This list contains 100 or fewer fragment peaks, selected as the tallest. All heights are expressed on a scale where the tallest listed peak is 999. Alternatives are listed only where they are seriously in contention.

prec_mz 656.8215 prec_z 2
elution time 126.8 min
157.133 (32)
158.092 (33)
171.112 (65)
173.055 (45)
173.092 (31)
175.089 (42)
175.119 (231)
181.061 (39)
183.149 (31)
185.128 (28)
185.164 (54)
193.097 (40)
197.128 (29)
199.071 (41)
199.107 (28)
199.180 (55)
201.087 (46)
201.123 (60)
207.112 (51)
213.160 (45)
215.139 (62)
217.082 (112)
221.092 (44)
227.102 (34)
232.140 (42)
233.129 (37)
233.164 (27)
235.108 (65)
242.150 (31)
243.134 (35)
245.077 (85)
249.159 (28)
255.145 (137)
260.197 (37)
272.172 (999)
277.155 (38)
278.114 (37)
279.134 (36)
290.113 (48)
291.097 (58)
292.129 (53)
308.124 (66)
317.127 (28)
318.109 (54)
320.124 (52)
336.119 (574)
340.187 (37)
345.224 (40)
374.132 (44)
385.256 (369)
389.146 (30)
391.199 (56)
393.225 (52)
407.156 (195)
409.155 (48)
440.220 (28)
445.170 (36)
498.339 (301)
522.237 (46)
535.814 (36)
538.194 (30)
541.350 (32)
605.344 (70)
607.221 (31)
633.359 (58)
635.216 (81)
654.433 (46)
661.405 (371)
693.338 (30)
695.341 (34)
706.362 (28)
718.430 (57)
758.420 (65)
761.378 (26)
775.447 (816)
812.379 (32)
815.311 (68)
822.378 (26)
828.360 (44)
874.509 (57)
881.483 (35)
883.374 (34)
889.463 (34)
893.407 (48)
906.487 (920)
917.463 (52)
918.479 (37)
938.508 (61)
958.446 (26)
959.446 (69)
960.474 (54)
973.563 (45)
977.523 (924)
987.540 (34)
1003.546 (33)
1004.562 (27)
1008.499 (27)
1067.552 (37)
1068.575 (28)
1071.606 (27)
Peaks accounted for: 175.119 is y1 | 272.172 is y2 | 385.256 is y3 | 498.339 is y4 | 661.405 is y5 | 775.447 is y6 | 906.487 is y7 | 977.523 is y8 | 173.055 is b2 | 336.119 is b3 | 407.156 is b4 | 538.194 is b5 | 815.311 is b7 | 158.092 is y1-NH3 | 255.145 is y2-NH3 | 758.420 is y6-NH3 | 889.463 is y7-NH3 | 318.109 is b3-H2O | 389.146 is b4-H2O | 635.216 is b6-NH3 | 308.124 is a3 | 193.097 is internal GY-CO | 207.112 is internal YA-CO | 221.092 is internal GY | 235.108 is internal YA | 249.159 is internal YL-CO | 277.155 is internal YL | 278.114 is internal NY | 292.129 is internal GYA | 317.127 is internal AMN | 391.199 is internal NYL | 409.155 is internal MNY | 522.237 is internal MNYL
Match: DGYAMNYLIPR (high)
Chemical formula: C59H89N15O17S; Precursor error: +0.2 ppm; Explained intensity: 71%; Bond coverage: 9 of 10; Protein: Large ribosomal subunit protein bL9 (rplI, O67830); Residues: 23-33; Protein's organism: Aquifex aeolicus; Order taken from the database: D1-G2

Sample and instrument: Taxon: Aquifex aeolicus. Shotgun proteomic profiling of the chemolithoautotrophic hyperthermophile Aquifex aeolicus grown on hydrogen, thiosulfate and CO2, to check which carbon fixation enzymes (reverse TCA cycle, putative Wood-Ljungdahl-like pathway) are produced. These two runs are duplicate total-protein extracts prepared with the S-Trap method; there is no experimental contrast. Sample conditions: strain: VF5; material: cells; medium: SME mineral medium with thiosulfate under H2/CO2; time: late exponential phase; extract: total protein extract (5% SDS), S-Trap digestion. Digested with trypsin. Instrument = Q Exactive; fragmentation = HCD.